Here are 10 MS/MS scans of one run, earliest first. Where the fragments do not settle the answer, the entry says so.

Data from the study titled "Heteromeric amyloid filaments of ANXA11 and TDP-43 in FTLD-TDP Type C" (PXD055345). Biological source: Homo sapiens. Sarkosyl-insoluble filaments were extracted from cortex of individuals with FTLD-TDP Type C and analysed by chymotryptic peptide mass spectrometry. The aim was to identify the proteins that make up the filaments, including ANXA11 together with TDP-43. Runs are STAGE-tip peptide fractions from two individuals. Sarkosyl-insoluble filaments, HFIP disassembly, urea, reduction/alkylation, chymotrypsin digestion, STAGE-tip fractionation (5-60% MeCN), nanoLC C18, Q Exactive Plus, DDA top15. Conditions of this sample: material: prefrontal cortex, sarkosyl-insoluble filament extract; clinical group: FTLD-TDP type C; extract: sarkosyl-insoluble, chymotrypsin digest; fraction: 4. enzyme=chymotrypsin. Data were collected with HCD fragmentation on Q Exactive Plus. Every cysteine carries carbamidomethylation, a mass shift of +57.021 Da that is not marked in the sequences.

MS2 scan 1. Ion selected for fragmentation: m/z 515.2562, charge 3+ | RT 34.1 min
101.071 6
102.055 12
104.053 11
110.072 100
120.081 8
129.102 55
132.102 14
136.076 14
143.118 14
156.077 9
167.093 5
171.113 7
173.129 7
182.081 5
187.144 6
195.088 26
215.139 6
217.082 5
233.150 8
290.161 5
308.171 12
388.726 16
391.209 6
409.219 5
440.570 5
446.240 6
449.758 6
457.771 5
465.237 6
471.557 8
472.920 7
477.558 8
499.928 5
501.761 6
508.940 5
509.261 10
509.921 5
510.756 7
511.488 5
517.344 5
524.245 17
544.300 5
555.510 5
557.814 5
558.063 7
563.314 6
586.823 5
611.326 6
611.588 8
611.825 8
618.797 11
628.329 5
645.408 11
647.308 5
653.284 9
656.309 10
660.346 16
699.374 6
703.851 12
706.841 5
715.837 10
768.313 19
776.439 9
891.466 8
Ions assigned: 132.102 y1 +L; 233.150 y2 +T; 517.344 y4 +RK; 645.408 y5 +Q; 776.439 y6 +M; 388.726 y6^2; 891.466 y7 +D; 446.240 y7^2; 510.756 y8^2 +E; 618.797 y10^2 +TD; 703.851 y12^2 +GI; 195.088 b2 +HG; 308.171 b3 +I; 409.219 b4 +T; 524.245 b5 +D; 653.284 b6 +E; 768.313 b7 +D; 656.309 b11^2; 706.841 b12^2 +T; 215.139 y2-H2O; 501.761 y8-H2O^2; 290.161 b3-H2O; 391.209 b4-H2O; 647.308 b11-H2O^2; 167.093 a2; 143.118 int(GI-CO); 171.113 int(GI); 217.082 int(TD); 544.300 int(MQRK); 101.071 Imm-Q; 102.055 Imm-E; 104.053 Imm-M; 110.072 Imm-H
Putative peptide: HGITDEDMQRKTL 0.99
Bond coverage: 11 of 12
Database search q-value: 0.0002
Observed mass: 1542.747 Da

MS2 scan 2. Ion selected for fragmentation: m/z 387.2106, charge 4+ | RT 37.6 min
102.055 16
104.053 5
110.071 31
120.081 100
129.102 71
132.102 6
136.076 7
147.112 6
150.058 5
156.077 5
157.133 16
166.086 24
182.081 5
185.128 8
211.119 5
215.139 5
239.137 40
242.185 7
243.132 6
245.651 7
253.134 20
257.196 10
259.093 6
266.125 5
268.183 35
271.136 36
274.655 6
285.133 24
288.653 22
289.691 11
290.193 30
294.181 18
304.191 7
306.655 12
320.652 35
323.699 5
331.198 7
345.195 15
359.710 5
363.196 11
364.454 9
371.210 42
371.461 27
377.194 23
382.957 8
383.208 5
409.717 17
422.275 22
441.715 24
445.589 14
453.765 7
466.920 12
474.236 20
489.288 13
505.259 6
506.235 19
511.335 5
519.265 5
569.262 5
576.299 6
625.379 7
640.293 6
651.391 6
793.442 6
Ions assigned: 166.086 y1 +F; 294.181 y2 +K; 422.275 y3 +K; 268.183 y4^2 +I; 793.442 y6 +EE; 453.765 y7^2 +L; 489.288 y8^2 +A; 569.262 b5; 285.133 b5^2; 640.293 b6 +A; 320.652 b6^2; 377.194 b7^2 +L; 441.715 b8^2 +E; 506.235 b9^2 +E; 323.699 y5-H2O^2; 211.119 b2-NH3; 505.259 b5-CH4SO; 576.299 b6-CH4SO; 371.210 prec-CH4SO^4; 382.957 prec-NH3^4; 157.133 int(AL-CO); 185.128 int(AL); 215.139 int(LE-CO); 242.185 int(IK); 243.132 int(LE); 257.196 int(KK); 259.093 int(EE); 266.125 int(GHA); 102.055 Imm-E; 104.053 Imm-M; 110.071 Imm-H; 120.081 Imm-F; 371.461 prec-CH4SO^4+i; 383.208 prec-NH3^4+i
Putative peptide: ARM(ox)GHALEEIKKF 0.99
Bond coverage: 8 of 12
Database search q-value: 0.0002
Observed mass: 1544.813 Da

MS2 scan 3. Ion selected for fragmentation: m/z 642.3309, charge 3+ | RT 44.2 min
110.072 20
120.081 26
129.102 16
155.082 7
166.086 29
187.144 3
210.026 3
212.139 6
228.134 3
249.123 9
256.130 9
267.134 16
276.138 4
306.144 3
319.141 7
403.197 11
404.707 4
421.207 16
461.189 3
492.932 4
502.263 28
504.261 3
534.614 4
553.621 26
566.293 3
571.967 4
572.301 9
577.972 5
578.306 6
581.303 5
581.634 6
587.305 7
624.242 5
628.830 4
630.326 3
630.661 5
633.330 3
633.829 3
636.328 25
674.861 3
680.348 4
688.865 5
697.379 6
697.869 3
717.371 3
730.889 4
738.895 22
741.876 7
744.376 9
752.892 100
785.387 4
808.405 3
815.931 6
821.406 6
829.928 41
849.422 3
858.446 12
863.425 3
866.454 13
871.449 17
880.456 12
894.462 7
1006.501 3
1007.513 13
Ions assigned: 166.086 y1 +F; 267.134 y2 +T; 421.207 y4 +PG; 894.462 y15^2; 680.348 b5; 808.405 b6 +Q; 404.707 b6^2; 688.865 b11^2; 752.892 b12^2 +Q; 829.928 b14^2 +PG; 880.456 b15^2 +T; 249.123 y2-H2O; 306.144 y3-H2O; 403.197 y4-H2O; 744.376 b12-NH3^2; 871.449 b15-H2O^2; 636.328 prec-H2O^3; 155.082 int(PG); 256.130 int(PGT); 697.379 int(PPRFAQ); 110.072 Imm-H; 120.081 Imm-F
Putative peptide: HKEREQPPRFAQPGTF 0.90
Bond coverage: 7 of 15
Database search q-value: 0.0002
Observed mass: 1923.971 Da

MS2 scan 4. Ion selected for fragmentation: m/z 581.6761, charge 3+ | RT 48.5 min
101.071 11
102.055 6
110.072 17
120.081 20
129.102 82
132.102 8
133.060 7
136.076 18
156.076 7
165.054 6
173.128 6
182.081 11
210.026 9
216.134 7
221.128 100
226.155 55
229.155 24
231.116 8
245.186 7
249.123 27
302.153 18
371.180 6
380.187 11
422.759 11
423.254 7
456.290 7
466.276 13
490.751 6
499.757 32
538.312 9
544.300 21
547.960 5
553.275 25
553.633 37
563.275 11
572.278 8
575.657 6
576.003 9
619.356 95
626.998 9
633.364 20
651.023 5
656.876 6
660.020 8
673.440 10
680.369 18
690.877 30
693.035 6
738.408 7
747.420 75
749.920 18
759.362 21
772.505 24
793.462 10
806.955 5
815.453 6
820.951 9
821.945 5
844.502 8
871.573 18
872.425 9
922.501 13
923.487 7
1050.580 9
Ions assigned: 132.102 y1 +L; 245.186 y2 +I; 673.440 y6; 772.505 y7 +V; 871.573 y8 +V; 759.362 b7; 380.187 b7^2; 749.920 b14^2; 371.180 b7-H2O^2; 576.003 prec-NH3^3; 101.071 Imm-Q; 102.055 Imm-E
Putative peptide: SGTKQQEIVVSRGKIL 0.90
Bond coverage: 6 of 15
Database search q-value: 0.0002
Observed mass: 1742.006 Da

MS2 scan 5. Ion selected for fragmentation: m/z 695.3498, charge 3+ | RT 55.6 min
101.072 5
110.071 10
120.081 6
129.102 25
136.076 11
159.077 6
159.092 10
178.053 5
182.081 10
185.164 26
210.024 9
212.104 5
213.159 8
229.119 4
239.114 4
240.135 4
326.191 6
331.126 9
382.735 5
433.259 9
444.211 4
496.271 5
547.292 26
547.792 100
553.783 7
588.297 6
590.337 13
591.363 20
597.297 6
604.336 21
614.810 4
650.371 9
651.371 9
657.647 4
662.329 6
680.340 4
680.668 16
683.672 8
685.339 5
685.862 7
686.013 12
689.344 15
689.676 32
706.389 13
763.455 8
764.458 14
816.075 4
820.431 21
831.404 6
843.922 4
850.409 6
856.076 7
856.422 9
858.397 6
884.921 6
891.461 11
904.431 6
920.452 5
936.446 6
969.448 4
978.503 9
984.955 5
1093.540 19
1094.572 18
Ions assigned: 591.363 y5; 706.389 y6 +D; 820.431 y7 +N; 891.461 y8 +A; 978.503 y9 +S; 1093.540 y10 +D; 936.446 y18^2; 662.329 y19^3 +L; 213.159 b2 +VL; 496.271 b10^2; 553.783 b11^2 +D; 597.297 b12^2 +S; 588.297 b12-H2O^2; 185.164 a2; 689.344 prec-H2O^3; 689.676 prec-NH3^3; 110.071 Imm-H; 120.081 Imm-F
Putative peptide: VLKHSGPNSADSANDGFVRL 0.90
Bond coverage: 8 of 19
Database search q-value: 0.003
Observed mass: 2083.028 Da

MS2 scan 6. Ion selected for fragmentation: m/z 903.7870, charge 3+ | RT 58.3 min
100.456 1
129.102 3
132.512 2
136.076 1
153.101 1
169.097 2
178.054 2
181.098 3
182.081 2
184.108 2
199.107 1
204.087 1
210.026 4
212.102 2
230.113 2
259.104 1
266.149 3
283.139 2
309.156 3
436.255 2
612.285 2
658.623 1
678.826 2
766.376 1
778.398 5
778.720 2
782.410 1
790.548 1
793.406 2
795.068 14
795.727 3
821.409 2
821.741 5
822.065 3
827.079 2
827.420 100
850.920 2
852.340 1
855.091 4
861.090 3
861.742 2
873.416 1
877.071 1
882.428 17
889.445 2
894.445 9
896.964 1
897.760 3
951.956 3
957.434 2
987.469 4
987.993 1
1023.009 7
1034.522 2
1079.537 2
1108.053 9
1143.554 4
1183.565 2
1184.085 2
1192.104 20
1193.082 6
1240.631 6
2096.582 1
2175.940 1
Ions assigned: 612.285 y10^2; 782.410 y13^2 +VKI; 850.920 y14^2 +H; 894.445 y15^2 +S; 951.956 y16^2 +D; 987.469 y17^2 +A; 1023.009 y18^2 +A; 1079.537 y19^2 +L; 1108.053 y20^2 +G; 1143.554 y21^2 +A; 1192.104 y22^2 +P; 1240.631 y23^2 +P; 827.420 y23^3; 230.113 b3 +AGT; 1183.565 y22-NH3^2; 212.102 b3-H2O; 309.156 b4-H2O; 266.149 int(PPA); 436.255 int(PPAGL)
Putative peptide: AGTPPAGLAADSHVKICQRAEGAERF 0.90
Bond coverage: 12 of 25
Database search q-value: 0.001
Observed mass: 2708.339 Da

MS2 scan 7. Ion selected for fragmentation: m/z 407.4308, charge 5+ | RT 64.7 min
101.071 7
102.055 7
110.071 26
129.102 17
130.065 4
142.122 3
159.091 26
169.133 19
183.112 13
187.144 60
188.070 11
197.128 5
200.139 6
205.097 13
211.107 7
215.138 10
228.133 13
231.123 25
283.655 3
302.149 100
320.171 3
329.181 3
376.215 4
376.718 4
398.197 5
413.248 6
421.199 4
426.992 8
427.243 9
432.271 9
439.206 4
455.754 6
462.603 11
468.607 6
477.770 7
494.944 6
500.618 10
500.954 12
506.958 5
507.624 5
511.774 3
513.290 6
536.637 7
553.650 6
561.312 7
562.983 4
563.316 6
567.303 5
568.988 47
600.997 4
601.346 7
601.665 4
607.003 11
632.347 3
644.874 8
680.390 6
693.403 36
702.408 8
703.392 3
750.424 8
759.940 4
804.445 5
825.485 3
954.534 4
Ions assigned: 205.097 y1 +W; 302.149 y2 +P; 439.206 y3 +H; 567.303 y4 +K; 680.390 y5 +L; 376.215 y6^2 +A; 511.774 y9^2 +AAE; 507.624 y13^3; 804.445 y14^2 +S; 536.637 y14^3; 568.988 y15^3 +P; 607.003 y16^3 +N; 215.138 b2 +TI; 329.181 b3 +N; 421.199 y3-H2O; 197.128 b2-H2O; 187.144 a2; 200.139 int(IN-CO); 228.133 int(IN); 102.055 Imm-E; 110.071 Imm-H; 159.091 Imm-W
Putative peptide: TINPSKRITAAEALKHPW 0.80; else TINPAKRITASEALKHPW 0.20
The evidence is split between these peptides.
Observed mass: 2032.118 Da

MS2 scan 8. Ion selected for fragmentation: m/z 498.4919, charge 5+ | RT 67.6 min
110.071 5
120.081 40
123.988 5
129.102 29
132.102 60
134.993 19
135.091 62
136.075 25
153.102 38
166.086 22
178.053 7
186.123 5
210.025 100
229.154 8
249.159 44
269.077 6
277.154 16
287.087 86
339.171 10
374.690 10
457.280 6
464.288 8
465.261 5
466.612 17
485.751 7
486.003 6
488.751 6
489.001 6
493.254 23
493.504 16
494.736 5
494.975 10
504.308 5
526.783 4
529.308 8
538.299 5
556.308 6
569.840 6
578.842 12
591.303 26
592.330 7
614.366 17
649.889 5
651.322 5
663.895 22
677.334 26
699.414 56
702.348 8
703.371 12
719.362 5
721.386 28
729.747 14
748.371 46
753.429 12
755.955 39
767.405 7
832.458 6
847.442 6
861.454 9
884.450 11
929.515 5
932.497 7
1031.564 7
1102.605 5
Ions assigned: 132.102 y1 +L; 702.348 b7; 929.515 b9 +KV; 465.261 b9^2; 529.308 b10^2 +K; 578.842 b11^2 +V; 614.366 b12^2 +A; 663.895 b13^2 +V; 699.414 b14^2 +A; 466.612 b14^3; 755.955 b15^2 +I; 504.308 b15^3; 729.747 b21^3; 753.429 b22^3 +A; 569.840 b11-H2O^2; 677.334 int(PNRPPD)
Putative peptide: GGKRTSDKVKVAVAIPNRPPDAVL 0.90
Bond coverage: 11 of 23
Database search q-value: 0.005
Observed mass: 2487.423 Da

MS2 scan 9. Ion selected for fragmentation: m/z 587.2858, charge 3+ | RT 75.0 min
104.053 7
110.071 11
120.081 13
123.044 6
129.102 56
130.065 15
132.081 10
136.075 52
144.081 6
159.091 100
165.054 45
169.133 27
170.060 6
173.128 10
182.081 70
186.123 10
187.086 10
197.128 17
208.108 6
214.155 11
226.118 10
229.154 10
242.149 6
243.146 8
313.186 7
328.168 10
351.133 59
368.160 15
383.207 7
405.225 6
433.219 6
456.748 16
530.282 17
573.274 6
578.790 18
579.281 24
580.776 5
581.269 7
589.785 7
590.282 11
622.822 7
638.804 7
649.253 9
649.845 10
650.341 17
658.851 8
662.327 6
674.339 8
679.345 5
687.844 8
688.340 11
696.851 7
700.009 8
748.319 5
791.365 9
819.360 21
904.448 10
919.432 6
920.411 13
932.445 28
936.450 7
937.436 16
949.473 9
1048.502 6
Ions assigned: 182.081 y1 +Y; 368.160 y2 +W; 242.149 b2 +QL; 313.186 b3 +A; 679.345 b7; 937.436 b9 +EE; 696.851 b13^2; 433.219 b4-NH3; 662.327 b7-NH3; 791.365 b8-NH3; 919.432 b9-H2O; 920.411 b9-NH3; 1048.502 b10-NH3; 589.785 b11-H2O^2; 590.282 b11-NH3^2; 638.804 b12-NH3^2; 687.844 b13-H2O^2; 688.340 b13-NH3^2; 214.155 a2; 169.133 int(PV-CO); 197.128 int(PV); 328.168 int(MPV); 383.207 int(PVW); 104.053 Imm-M; 110.071 Imm-H; 136.075 Imm-Y; 159.091 Imm-W
Putative peptide: QLAHGTAEEKMPVWY 0.90
Bond coverage: 6 of 14
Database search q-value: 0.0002
Observed mass: 1758.836 Da

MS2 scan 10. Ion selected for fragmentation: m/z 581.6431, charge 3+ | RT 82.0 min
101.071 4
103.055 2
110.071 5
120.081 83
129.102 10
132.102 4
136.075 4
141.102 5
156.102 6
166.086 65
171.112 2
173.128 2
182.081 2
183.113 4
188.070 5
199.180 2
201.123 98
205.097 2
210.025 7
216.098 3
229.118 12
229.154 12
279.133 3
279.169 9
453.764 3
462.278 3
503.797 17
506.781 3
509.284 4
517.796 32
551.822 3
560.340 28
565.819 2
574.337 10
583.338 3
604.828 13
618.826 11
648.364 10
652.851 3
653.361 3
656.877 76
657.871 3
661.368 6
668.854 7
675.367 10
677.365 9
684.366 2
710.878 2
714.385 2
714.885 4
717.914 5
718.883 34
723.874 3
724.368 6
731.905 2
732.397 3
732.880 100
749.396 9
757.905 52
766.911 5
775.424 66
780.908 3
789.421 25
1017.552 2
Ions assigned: 166.086 y1 +F; 279.169 y2 +L; 656.877 y11^2; 714.385 y12^2 +D; 757.905 y13^2 +S; 229.118 b2 +DI; 668.854 b12^2; 732.880 b13^2 +Q; 789.421 b14^2 +L; 648.364 y11-NH3^2; 749.396 y13-NH3^2; 723.874 b13-H2O^2; 724.368 b13-NH3^2; 780.908 b14-NH3^2; 201.123 a2; 101.071 Imm-Q; 120.081 Imm-F
Putative peptide: DISDPQRPRLTGQLF 0.90
Bond coverage: 6 of 14
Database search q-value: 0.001
Observed mass: 1741.907 Da